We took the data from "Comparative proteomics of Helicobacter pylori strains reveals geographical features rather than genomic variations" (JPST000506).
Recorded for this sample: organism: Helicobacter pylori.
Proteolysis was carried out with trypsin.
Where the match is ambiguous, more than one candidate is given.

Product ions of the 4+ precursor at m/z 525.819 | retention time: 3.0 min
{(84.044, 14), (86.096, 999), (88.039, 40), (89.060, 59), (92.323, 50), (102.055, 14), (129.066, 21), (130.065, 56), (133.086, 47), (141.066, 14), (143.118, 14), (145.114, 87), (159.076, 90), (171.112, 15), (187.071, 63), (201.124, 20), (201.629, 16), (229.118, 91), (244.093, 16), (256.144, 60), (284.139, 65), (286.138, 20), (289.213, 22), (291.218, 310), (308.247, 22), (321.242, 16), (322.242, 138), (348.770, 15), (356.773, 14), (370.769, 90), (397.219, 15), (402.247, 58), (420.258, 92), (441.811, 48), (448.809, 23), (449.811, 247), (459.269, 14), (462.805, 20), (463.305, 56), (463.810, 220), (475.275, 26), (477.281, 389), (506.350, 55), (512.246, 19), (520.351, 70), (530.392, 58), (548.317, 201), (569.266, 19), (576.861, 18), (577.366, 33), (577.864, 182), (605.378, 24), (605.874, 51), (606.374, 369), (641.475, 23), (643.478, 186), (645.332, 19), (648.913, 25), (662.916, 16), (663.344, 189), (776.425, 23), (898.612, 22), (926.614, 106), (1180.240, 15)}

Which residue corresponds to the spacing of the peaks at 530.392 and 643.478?
The step is 113.086; leucine or isoleucine (L/I) has residue mass 113.084 and matches it.

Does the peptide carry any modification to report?
Yes, this peptide has an iTRAQ 4-plex tag on the N-terminus, an iTRAQ 4-plex tag on K1 and an iTRAQ 4-plex tag on K15.

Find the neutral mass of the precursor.
The expression (m/z − 1.00728) × 4 evaluates to 2099.247 Da.

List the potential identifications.
#1 [iTRAQ4plex]-K[iTRAQ4plex]LLPWIDGLLDAGEK[iTRAQ4plex] | 0.99

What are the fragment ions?
y1 (291.218); y2 (420.258); y3 (477.281); y4 (548.317); y5 (663.344); y6 (776.425); b2 (530.392); b3 (643.478); b3++ (322.242); b4++ (370.769); b5 (926.614); b5++ (463.810); b6++ (520.351); b7++ (577.864); b8++ (606.374); b9++ (662.916); y2-H2O (402.247); y2-H2O++ (201.629); y3-H2O (459.269); y5-H2O (645.332); a5 (898.612); internal AG (129.066); internal GL-CO (143.118); internal DA-CO (159.076); internal GL (171.112); internal DA (187.071); internal ID-CO (201.124); internal ID (229.118); internal DAG (244.093); internal PW-CO (256.144); internal PW (284.139); internal IDG (286.138); immonium E-H2O (84.044); immonium L/I (86.096); immonium D (88.039); immonium E (102.055)

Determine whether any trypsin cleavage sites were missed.
n = 1; after K1.

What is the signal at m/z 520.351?
Identity of m/z 520.351: b6++ - the first 6 residues (KLLPWI), charge 2+.

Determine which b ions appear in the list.
b2, b3, b4, b5, b6, b7, b8 and b9.